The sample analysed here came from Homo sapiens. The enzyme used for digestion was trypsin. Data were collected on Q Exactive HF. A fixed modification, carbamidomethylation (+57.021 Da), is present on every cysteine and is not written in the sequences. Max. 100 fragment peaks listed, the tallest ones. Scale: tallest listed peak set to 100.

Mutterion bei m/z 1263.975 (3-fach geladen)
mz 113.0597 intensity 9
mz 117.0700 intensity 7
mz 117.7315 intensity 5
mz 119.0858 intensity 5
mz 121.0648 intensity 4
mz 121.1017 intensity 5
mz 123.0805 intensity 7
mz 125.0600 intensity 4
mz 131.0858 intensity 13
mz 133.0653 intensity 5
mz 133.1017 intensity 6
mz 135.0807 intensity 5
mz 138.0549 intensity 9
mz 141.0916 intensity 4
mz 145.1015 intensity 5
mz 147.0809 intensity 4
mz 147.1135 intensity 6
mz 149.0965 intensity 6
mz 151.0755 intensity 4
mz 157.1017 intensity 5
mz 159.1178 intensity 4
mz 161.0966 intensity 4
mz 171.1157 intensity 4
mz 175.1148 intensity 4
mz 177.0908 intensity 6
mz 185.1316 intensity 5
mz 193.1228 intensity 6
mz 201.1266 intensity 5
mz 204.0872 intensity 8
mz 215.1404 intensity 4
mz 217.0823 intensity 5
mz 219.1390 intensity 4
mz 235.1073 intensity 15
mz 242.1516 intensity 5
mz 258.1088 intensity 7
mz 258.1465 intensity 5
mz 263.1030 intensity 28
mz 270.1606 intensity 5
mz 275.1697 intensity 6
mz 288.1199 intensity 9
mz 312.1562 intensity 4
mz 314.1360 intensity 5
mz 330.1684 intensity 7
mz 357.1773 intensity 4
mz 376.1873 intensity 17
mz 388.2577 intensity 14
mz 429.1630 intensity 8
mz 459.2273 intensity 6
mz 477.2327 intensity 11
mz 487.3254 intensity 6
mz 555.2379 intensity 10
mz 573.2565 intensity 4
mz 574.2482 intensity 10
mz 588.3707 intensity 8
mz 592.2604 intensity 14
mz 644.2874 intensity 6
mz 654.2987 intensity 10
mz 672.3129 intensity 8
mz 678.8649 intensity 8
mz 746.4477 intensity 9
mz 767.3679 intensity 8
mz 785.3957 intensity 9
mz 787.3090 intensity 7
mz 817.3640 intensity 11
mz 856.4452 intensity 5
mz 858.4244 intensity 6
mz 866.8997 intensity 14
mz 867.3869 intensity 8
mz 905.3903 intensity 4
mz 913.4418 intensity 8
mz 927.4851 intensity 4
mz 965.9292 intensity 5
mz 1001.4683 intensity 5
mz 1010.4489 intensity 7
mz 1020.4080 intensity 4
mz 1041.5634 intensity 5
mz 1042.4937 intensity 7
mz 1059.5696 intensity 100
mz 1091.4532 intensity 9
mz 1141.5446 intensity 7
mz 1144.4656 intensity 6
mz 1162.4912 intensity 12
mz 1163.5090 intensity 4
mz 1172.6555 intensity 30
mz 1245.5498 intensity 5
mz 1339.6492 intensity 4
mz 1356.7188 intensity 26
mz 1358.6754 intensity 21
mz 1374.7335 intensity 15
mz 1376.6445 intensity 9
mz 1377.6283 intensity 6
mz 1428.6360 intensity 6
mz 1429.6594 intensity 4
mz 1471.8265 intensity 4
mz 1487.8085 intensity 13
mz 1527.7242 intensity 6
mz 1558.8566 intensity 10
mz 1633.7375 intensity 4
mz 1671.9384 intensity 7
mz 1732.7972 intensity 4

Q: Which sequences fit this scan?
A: DFLTDPDTDAATIQEVSEAVLALW(ox)LPTDSATVLQK (prob. 90%)

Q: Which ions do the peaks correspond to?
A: 147.1135 y1 | 215.1404 int LT | 217.0823 int TD | 235.1073 a2 | 242.1516 int IQ | 258.1088 int QE | 258.1465 y2-17 | 263.1030 b2 | 275.1697 y2 | 288.1199 int TDA | 312.1562 int LTD-18 | 314.1360 int TDP | 330.1684 int LTD | 357.1773 int QEV | 376.1873 b3 | 388.2577 y3 | 429.1630 int TDPD | 459.2273 b4-18 | 477.2327 b4 | 487.3254 y4 | 573.2565 int PTDSAT | 574.2482 b5-18 | 588.3707 y5 | 592.2604 b5 | 678.8649 y12-18(2+) | 746.4477 y7 | 905.3903 b8 | 1020.4080 b9 | 1041.5634 y10-18 | 1059.5696 y10 | 1091.4532 b10 | 1144.4656 b11-18 | 1162.4912 b11 | 1172.6555 y11 | 1245.5498 b12-18 | 1356.7188 y12-18 | 1374.7335 y12 | 1376.6445 b13 | 1487.8085 y13 | 1558.8566 y14 | 1633.7375 b15 | 1671.9384 y15 | 1732.7972 b16

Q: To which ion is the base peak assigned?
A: At m/z 1059.5696 the ion is y10, which denotes the last 10 residues (PTDSATVLQK), charge 1+.

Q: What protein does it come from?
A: Laminin subunit beta-3 (LAMB3, Q13751), residues 897 to 931.

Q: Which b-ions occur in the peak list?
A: b2, b3, b4, b5, b8, b9, b10, b11, b13, b15 and b16.